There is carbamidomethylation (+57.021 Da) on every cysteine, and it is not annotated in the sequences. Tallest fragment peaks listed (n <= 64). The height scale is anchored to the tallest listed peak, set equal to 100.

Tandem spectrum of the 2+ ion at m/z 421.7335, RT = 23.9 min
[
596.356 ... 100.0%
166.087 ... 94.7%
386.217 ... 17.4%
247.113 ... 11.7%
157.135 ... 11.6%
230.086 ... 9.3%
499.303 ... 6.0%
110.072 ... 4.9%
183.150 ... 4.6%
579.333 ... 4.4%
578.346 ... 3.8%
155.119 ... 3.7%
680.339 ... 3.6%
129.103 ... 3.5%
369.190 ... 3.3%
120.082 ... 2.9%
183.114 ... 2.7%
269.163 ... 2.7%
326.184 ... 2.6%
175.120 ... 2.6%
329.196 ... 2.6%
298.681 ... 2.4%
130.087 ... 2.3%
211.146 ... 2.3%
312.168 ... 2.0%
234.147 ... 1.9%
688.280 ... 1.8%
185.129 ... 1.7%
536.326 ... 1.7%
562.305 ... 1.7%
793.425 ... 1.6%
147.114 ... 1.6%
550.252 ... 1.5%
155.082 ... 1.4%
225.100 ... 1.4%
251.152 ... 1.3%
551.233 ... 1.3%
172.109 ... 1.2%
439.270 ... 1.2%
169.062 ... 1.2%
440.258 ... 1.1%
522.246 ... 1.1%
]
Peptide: VM[+15.9949]PLGPGR [confident]
Modified residues: oxidation on M2
Elemental formula: C36H63N11O10S
Calculated monoisotopic mass: 841.4480 Da
Source protein: Vasorin (VASN, Q6EMK4)
Observed mass: 841.452 Da
Ions assigned:
| m/z | ion |
|---|---|
| 175.120 | y1 |
| 329.196 | y3 |
| 386.217 | y4 |
| 499.303 | y5 |
| 596.356 | y6 |
| 298.681 | y6^2 |
| 247.113 | b2 |
| 312.168 | y3-17 |
| 369.190 | y4-17 |
| 579.333 | y6-17 |
| 183.114 | b2-64 |
| 155.082 | int GP |
| 183.150 | int PL-28 |
| 211.146 | int PL |

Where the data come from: The sample was sourced from Homo sapiens. The peptide ions were fragmented by HCD.